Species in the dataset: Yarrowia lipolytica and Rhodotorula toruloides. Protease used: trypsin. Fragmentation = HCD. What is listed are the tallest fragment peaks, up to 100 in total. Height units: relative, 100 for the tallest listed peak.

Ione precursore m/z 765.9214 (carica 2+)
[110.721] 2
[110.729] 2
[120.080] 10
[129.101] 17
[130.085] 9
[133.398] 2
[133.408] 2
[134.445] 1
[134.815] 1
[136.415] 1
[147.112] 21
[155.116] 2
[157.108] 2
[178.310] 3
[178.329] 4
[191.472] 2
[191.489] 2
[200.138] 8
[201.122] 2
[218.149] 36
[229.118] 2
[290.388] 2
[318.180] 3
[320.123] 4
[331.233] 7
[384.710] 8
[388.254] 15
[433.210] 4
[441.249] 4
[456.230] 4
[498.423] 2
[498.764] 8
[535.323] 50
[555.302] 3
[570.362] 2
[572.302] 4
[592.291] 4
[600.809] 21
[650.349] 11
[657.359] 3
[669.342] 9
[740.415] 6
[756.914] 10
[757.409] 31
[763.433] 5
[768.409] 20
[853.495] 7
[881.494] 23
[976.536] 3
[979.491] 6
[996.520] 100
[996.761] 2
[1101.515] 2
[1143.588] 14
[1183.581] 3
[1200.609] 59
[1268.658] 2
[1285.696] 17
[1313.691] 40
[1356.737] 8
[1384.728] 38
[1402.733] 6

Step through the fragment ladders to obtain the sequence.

The precursor m/z of 765.9214 at charge 2+ translates to a neutral mass of 1529.828 Da.

y ions in order from the C-terminus, measured from water plus a proton (19.018):
y1 147.112: +128.094 = K
y2 218.149: +71.037 = A
y3 331.233: +113.084 = L/I
y4 388.254: +57.021 = G
y5 535.323: +147.069 = F
y6 650.349: +115.026 = D
y7 763.433: +113.084 = L/I
y9 976.536: +213.103 = tentatively G + R, or N + V, order unknown
From the end of the y ladder to the whole peptide (MH+): 554.30 = an unread stretch

The b ions, taken from the N-terminus, build up from a proton (1.007):
b(n) 456.230: +455.223 = an unread stretch
b(n) 555.302: +99.072 = V
b(n) 669.342: +114.040 = N
b(n) 768.409: +99.067 = V
b(n) 881.494: +113.085 = L/I
b(n) 996.520: +115.026 = D
b(n) 1143.588: +147.068 = F
b(n) 1200.609: +57.021 = G
b(n) 1313.691: +113.082 = L/I
b(n) 1384.728: +71.037 = A
From the last b ion up to MH+ less water: 128.10 = K

So far the sequence reads {455.223}VNVLDFGLAK, with masses in place of the unread parts. L stands for leucine or isoleucine, which have the same mass.

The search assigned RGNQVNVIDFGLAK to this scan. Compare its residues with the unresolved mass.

Gap 455.223 -> RGNQ (455.224)
The whole peptide comes to 1529.831 Da, against 1529.828 measured.

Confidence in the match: 99%
Annotated peaks: imm(F) at 120.080, y1-H2O at 129.101, y1-NH3 at 130.085, y1 at 147.112, y2-H2O at 200.138, y2-NH3 at 201.122, y2 at 218.149, ID internal at 229.118, FGL internal at 318.180, DFG internal at 320.123, y3 at 331.233, b7 2+ at 384.710, y4 at 388.254, IDFG internal at 433.210, b8 2+ at 441.249, b4 at 456.230, b9 2+ at 498.764, y5 at 535.323, b5 at 555.302, b10 2+ at 572.302, b11-NH3 2+ at 592.291, b11 2+ at 600.809, y6 at 650.349, b6 at 669.342, a7 at 740.415, p-H2O 2+ at 756.914, p-NH3 2+ at 757.409, y7 at 763.433, b7 at 768.409, a8 at 853.495, b8 at 881.494, y9 at 976.536, b9-NH3 at 979.491, b9 at 996.520, b10 at 1143.588, b11-NH3 at 1183.581, b11 at 1200.609, a12 at 1285.696, b12 at 1313.691, a13 at 1356.737, b13 at 1384.728